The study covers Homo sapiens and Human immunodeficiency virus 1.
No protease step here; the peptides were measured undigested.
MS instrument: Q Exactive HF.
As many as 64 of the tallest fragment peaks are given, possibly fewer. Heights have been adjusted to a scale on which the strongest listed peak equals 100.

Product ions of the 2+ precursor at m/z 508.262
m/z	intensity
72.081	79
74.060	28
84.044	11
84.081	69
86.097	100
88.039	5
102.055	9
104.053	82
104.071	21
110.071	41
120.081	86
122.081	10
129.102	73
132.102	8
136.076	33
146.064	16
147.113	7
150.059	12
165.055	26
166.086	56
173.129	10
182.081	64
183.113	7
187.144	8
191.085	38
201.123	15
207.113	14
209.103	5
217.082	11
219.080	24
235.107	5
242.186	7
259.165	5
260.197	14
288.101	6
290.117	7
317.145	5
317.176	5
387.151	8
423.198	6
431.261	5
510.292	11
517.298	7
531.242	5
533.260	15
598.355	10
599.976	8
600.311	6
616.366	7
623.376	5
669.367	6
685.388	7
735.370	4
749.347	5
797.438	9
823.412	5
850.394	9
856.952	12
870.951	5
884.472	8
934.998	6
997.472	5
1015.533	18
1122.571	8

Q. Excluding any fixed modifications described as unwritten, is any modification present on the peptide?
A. No reportable modification.

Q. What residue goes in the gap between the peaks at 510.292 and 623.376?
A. The separation is 113.084, consistent with leucine or isoleucine (L/I) at residue mass 113.084.

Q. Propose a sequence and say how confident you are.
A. MSSSIKTVY
Probability correct: 99%

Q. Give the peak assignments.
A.
72.081 Imm-V
74.060 Imm-T
84.081 Imm-K-NH3
86.097 Imm-L/I
104.053 Imm-M
136.076 Imm-Y
182.081 y1
191.085 a2
219.080 b2
288.101 b3-H2O
510.292 y4
623.376 y5
735.370 b7
797.438 y7
884.472 y8

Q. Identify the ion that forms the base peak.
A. m/z 86.097 is due to Imm-L/I, that is, the immonium ion of leucine or isoleucine.

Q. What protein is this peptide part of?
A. Core histone macro-H2A.1 (MACROH2A1, O75367, Homo sapiens), residues 339 to 347.

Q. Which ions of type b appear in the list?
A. b2 and b7.